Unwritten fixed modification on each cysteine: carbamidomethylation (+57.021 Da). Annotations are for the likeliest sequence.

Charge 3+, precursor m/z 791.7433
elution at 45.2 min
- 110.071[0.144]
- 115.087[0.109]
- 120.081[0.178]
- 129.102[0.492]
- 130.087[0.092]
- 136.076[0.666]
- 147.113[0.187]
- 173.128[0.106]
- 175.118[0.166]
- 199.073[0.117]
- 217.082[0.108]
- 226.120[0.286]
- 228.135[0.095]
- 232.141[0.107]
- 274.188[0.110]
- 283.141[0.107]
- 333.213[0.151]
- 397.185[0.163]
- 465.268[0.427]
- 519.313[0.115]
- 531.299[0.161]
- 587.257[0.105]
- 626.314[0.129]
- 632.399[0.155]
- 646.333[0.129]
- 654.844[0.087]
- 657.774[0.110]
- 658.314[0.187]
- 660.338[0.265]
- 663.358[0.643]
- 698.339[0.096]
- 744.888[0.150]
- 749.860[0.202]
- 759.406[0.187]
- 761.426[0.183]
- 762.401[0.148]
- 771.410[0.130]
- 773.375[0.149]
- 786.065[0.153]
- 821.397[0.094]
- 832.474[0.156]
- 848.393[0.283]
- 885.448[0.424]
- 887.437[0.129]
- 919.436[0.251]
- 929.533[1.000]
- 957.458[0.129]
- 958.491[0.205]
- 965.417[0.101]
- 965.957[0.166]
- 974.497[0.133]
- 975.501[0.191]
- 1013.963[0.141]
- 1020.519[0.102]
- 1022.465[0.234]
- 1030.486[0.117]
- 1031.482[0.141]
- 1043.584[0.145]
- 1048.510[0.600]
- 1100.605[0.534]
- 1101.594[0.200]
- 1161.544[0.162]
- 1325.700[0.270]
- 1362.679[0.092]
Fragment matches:
- y1 +K, 147.113
- y3 +SV, 333.213
- y5 +SV, 519.313
- y6 +L, 632.399
- y7 +E, 761.426
- y8 +A, 832.474
- y9 +P, 929.533
- y9++, 465.268
- y10 +N, 1043.584
- y11 +G, 1100.605
- y13 +PQ, 1325.700
- y13++, 663.358
- y14++ +Y, 744.888
- b6, 658.314
- b7 +I, 771.410
- b8 +N, 885.448
- b9 +Y, 1048.510
- y1-H2O, 129.102
- y1-NH3, 130.087
- y13-NH3++, 654.844
- b9-H2O, 1030.486
- b9-NH3, 1031.482
- b17-NH3++, 919.436
- a9, 1020.519
- precursor-NH3+++, 786.065
- int(PQ), 226.120
- int(IN), 228.135
- int(PQG), 283.141
- int(PQGN), 397.185
- int(PSN[+0.9840]VIN), 626.314
- imm Y, 136.076
Suggested sequence: KMPSN[+0.9840]VINYPQGNPAELSVSVK, probability 0.90
Molecular formula: C104H169N27O34S
Monoisotopic mass: 2372.2046 Da
Mass error: +1.5 ppm
Backbone bonds with an ion: 13 of 21
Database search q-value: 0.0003
Precursor neutral mass: 2372.208 Da

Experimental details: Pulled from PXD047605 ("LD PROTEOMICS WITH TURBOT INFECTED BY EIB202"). The sample under study is from Scophthalmus maximus. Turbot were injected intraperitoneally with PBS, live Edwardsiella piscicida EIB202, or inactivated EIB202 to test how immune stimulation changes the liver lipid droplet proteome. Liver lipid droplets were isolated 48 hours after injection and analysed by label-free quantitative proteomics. Sample conditions: material: liver lipid droplets; time: 48 hours post-injection; treatment: PBS injection (control). The proteins were cleaved with trypsin. Instrument: Q Exactive HF, HCD.